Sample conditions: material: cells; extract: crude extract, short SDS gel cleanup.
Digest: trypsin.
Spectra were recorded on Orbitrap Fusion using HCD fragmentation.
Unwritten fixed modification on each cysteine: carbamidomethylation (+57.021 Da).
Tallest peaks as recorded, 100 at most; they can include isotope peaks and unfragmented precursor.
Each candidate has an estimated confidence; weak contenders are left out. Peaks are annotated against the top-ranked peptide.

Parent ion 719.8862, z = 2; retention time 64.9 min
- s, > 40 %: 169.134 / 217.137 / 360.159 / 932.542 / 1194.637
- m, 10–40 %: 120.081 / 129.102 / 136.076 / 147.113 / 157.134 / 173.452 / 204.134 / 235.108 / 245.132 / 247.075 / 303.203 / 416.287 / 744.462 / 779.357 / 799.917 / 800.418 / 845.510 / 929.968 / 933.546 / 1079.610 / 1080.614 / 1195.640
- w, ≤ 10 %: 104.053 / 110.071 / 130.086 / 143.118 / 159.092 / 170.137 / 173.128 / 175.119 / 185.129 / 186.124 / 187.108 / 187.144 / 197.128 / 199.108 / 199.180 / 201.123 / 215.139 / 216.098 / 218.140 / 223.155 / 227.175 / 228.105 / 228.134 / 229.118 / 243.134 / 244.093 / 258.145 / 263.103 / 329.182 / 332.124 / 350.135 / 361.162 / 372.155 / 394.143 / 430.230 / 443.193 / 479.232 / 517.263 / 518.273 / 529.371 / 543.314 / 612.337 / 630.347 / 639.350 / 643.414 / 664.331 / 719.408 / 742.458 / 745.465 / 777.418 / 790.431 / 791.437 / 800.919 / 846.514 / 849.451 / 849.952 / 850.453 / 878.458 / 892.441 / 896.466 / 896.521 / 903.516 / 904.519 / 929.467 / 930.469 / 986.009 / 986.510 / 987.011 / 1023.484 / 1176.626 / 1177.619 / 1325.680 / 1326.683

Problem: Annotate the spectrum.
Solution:
147.113 y1 +K
204.134 y2 +G
303.203 y3 +V
416.287 y4 +I
529.371 y5 +L
643.414 y6 +N
744.462 y7 +T
845.510 y8 +T
932.542 y9 +S
1079.610 y10 +F
1194.637 y11 +D
1325.680 y12 +M
245.132 b2 +LM
360.159 b3 +D
1023.484 b9
129.102 y1-H2O
130.086 y1-NH3
186.124 y2-H2O
187.108 y2-NH3
1176.626 y11-H2O
217.137 a2
199.180 int(LI-CO)
216.098 int(TN)
227.175 int(LI)
228.134 int(NL)
235.108 int(FS)
247.075 int(MD)
263.103 int(DF)
329.182 int(TNL)
332.124 int(DFS-H2O)
350.135 int(DFS)
394.143 int(MDF)
430.230 int(TTNL)
104.053 imm(M)
120.081 imm(F)
218.140 a2 isotope
361.162 b3 isotope
745.465 y7 isotope
846.514 y8 isotope
933.546 y9 isotope
1080.614 y10 isotope
1195.640 y11 isotope
1326.683 y12 isotope

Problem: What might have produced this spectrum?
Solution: LMDFSTTNLIVGK (prob. 99%)

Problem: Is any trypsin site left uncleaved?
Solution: Missed sites: 0.

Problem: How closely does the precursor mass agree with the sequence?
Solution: Computed m/z 719.8842, giving +2.8 ppm error.

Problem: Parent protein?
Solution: ABC-type tungstate transport system, ATP-binding protein (SMUL_2863, A0AA86E0S2, Sulfurospirillum multivorans), residues 212 to 224.